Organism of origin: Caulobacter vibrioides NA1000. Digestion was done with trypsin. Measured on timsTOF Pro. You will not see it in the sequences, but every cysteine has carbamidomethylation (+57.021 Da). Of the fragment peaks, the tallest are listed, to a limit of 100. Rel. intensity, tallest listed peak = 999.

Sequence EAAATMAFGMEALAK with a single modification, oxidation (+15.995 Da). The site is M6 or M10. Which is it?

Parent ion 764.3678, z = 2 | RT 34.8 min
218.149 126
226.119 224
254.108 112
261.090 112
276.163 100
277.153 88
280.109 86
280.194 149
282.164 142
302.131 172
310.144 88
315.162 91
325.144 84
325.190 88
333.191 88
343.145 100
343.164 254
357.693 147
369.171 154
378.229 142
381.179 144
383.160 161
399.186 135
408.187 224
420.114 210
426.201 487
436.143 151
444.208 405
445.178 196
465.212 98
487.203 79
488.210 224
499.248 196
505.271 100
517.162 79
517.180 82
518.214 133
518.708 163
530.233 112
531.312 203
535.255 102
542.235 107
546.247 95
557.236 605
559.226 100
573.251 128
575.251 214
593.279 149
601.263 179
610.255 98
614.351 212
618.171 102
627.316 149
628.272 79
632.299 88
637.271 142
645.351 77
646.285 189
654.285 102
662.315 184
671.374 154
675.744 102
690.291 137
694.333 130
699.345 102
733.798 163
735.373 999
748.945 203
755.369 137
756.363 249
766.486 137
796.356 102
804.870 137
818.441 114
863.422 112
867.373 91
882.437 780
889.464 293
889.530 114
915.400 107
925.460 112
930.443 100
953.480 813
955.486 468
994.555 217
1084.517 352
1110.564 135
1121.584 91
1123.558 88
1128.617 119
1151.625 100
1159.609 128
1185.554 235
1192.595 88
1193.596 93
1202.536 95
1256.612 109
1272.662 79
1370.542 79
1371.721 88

Looking at y7+ at 735.373, y8+ at 882.437 and y9+ at 953.480, the match is with M10, not with M6. The modified site is M10, giving EAAATMAFGM(ox)EALAK.

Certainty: very high
Marked peaks: 218.149 [y2+] | 531.312 [y5+] | 735.373 [y7+] | 882.437 [y8+] | 953.480 [y9+] | 1084.517 [y10+] | 1185.554 [y11+] | 593.279 [y11++] | 1256.612 [y12+] | 343.164 [b4+] | 444.208 [b5+] | 575.251 [b6+] | 646.285 [b7+] | 614.351 [y6-CH4SO+] | 671.374 [y7-CH4SO+] | 818.441 [y8-CH4SO+] | 1192.595 [y12-CH4SO+] | 426.201 [b5-H2O+] | 557.236 [b6-H2O+] | 628.272 [b7-H2O+] | 755.369 [parent-H2O++] | 1193.596 [y12-CH4SO+ isotope]